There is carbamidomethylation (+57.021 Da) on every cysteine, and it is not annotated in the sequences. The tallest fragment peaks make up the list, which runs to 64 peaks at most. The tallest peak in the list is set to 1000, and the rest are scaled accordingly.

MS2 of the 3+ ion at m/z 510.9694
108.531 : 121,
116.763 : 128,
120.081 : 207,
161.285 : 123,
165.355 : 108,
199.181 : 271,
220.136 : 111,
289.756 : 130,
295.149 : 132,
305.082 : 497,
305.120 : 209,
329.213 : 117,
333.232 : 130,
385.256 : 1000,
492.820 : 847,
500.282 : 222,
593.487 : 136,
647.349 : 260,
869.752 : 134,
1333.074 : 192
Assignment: LLISGVSTLFDPIR - 0.60
Assigned peaks:
108.531 : 121 (?),
116.763 : 128 (?),
120.081 : 207 (F immonium),
161.285 : 123 (?),
165.355 : 108 (?),
199.181 : 271 (a2),
220.136 : 111 (?),
289.756 : 130 (?),
295.149 : 132 (?),
305.082 : 497 (?),
305.120 : 209 (?),
329.213 : 117 (?),
333.232 : 130 (?),
385.256 : 1000 (y3),
492.820 : 847 (?),
500.282 : 222 (y4),
593.487 : 136 (?),
647.349 : 260 (y5),
869.752 : 134 (?),
1333.074 : 192 (?)

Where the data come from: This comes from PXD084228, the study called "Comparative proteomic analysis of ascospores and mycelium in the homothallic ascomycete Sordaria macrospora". organism=Sordaria macrospora. The study compares the proteomes of wild-type Sordaria macrospora sexual spores (ascospores) and vegetative mycelium to understand spore stress resistance. Three biological replicates per stage were analysed by label-free quantitative LC-MS after gel fractionation of each sample. The sample: genotype: wild type; medium: SWG medium. Enzyme used for proteolysis: trypsin. MS2 spectra: HCD, acquired on Q Exactive HF.